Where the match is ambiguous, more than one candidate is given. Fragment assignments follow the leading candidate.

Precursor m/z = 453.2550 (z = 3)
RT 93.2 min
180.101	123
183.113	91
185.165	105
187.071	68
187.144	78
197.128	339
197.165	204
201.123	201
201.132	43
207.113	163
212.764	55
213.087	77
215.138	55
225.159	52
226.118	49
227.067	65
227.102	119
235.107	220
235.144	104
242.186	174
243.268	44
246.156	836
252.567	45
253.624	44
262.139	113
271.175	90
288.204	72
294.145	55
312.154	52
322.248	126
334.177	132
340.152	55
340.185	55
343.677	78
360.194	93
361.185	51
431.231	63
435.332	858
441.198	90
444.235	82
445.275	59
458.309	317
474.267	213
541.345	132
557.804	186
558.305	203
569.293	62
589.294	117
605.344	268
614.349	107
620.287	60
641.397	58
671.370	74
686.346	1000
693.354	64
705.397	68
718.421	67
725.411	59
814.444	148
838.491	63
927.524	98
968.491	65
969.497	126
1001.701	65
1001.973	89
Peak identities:
mz,ion
246.156,y(2)
361.185,y(3)
474.267,y(4)
589.294,y(5)
686.346,y(6)
343.677,y(6)^2+
814.444,y(7)
927.524,y(8)
197.128,b(2)
360.194,b(3)
431.231,b(4)
334.177,int VYA
441.198,int PDLD
Possible identities:
1) PVYALKPDLDAR (99%)
Modified residues: none | Organism: Chlorobaculum tepidum | Precursor neutral mass: 1356.743 Da | Residues whose order the peaks leave open: P1-V2, A11-R12

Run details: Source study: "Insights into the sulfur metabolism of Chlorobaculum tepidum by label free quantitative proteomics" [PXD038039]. Species of origin: Chlorobaculum tepidum TLS. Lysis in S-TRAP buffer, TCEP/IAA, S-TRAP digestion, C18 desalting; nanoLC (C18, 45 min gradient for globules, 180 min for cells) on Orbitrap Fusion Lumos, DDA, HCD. Recorded for this sample: material: whole cell lysate; time: 20 hours post incubation. Digestion enzyme: trypsin. Fragment ions were generated by HCD.